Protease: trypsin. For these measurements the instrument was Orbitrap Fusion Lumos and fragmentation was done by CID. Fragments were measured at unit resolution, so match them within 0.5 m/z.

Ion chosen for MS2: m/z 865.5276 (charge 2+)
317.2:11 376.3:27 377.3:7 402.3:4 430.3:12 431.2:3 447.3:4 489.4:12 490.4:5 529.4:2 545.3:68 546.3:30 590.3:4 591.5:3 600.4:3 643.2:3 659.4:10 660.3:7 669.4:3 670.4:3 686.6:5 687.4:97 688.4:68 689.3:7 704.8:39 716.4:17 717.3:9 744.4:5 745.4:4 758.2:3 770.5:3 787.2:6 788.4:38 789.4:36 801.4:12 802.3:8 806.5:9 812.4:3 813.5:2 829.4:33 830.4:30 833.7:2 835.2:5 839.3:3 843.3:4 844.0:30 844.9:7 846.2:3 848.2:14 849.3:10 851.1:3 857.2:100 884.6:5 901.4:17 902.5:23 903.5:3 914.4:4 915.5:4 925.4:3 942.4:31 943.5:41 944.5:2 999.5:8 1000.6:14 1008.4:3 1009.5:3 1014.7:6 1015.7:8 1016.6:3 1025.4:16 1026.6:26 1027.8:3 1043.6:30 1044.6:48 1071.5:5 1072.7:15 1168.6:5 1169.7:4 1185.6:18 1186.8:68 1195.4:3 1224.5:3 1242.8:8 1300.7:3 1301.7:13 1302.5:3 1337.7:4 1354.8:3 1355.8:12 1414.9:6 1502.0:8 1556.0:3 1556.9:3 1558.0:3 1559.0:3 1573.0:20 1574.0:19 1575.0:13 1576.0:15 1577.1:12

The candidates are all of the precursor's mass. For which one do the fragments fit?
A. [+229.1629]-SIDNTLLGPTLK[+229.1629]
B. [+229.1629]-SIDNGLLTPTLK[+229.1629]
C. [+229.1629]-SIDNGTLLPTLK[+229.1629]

Pick B, [+229.1629]-SIDNGLLTPTLK[+229.1629]. The b and y ions that match come to 15 for A, 19 for B and 15 for C.

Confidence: 0.99
Annotated peaks:
- 317.2: b1
- 376.3: y1
- 377.3: y1 isotope
- 402.3: a2
- 430.3: b2
- 431.2: b2 isotope
- 489.4: y2
- 490.4: y2 isotope
- 545.3: b3
- 546.3: b3 isotope
- 590.3: y3
- 659.4: b4
- 669.4: y4-H2O
- 687.4: y4
- 716.4: b5
- 717.3: b5 isotope
- 770.5: y5-H2O
- 788.4: y5
- 801.4: a6
- 812.4: b6-NH3
- 829.4: b6
- 901.4: y6
- 925.4: b7-NH3
- 942.4: b7
- 1014.7: y7
- 1025.4: b8-H2O
- 1026.6: b8-NH3
- 1027.8: b8-NH3 isotope
- 1043.6: b8
- 1071.5: y8
- 1168.6: y9-NH3
- 1169.7: y9-NH3 isotope
- 1185.6: y9
- 1300.7: y10
- 1337.7: b11-NH3
- 1354.8: b11